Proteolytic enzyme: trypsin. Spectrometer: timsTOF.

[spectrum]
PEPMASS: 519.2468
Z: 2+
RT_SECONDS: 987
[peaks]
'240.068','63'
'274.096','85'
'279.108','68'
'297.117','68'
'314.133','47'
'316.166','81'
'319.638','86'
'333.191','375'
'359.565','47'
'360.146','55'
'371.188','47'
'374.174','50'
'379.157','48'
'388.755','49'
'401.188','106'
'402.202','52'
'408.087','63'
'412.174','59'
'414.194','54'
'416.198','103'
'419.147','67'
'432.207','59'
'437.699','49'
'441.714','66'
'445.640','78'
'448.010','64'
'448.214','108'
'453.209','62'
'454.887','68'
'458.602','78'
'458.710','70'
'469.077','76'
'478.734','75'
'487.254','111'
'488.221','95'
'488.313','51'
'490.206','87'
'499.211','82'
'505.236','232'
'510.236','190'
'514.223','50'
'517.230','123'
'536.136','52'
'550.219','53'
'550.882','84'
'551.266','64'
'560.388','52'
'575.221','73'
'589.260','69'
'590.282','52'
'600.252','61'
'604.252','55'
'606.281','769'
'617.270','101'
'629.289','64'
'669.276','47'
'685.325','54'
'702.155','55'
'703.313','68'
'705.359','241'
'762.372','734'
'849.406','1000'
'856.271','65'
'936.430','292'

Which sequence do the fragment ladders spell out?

Precursor (2+) at m/z 519.2468: neutral mass 1036.479 Da.

Starting from water plus a proton (19.018), the y series reads from the C-terminus:
y2 333.191: +314.173 = a gap, perhaps K + W
y3 448.214: +115.023 = D
y4 505.236: +57.022 = G
y5 606.281: +101.045 = T
y6 705.359: +99.078 = V
y7 762.372: +57.013 = G
y8 849.406: +87.034 = S
y9 936.430: +87.024 = S
Subtract the last y ion from the whole peptide (MH+): 101.06 = T

Beginning at a proton (1.007), read the b ions from the N-terminus:
b(n) 432.207: +431.200 = a gap of unknown composition
b(n) 590.282: +158.075 = a gap, perhaps A + S, or G + T
Gap between the last b ion and the whole peptide (MH+, less water): 429.19 = a gap of unknown composition

That gives TSSGVTGD[314.173]; these steps do not settle the rest.

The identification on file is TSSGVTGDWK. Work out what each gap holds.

WK weighs 314.174, for the gap of 314.173.
Peptide mass: 1036.483 Da (calculated).

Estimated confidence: 99%
Explained peaks: 333.191: y(2) +WK | 448.214: y(3) +D | 505.236: y(4) +G | 606.281: y(5) +T | 705.359: y(6) +V | 762.372: y(7) +G | 849.406: y(8) +S | 936.430: y(9) +S | 432.207: b(5) | 590.282: b(7) +TG | 316.166: y(2)-NH3 | 488.221: y(4)-NH3 | 589.260: y(5)-NH3 | 416.198: y(8)-H2O^2+ | 414.194: b(5)-H2O | 510.236: precursor-H2O^2+